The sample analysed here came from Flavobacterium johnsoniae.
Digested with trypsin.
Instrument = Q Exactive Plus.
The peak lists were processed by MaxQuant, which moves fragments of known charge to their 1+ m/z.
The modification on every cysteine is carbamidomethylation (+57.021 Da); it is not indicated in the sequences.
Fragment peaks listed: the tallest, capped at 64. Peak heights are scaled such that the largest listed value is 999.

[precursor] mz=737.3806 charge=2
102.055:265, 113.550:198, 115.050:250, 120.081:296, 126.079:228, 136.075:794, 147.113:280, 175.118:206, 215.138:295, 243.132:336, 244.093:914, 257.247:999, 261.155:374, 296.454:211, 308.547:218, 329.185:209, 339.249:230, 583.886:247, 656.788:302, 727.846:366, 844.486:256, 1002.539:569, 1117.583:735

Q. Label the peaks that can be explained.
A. 102.055 [imm. E], 115.050 [b2+], 147.113 [y1+], 244.093 [b3+], 261.155 [y2+], 844.486 [y8+], 1117.583 [y11+]

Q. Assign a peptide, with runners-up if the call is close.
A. GGEIDASNGVLSINK 0.99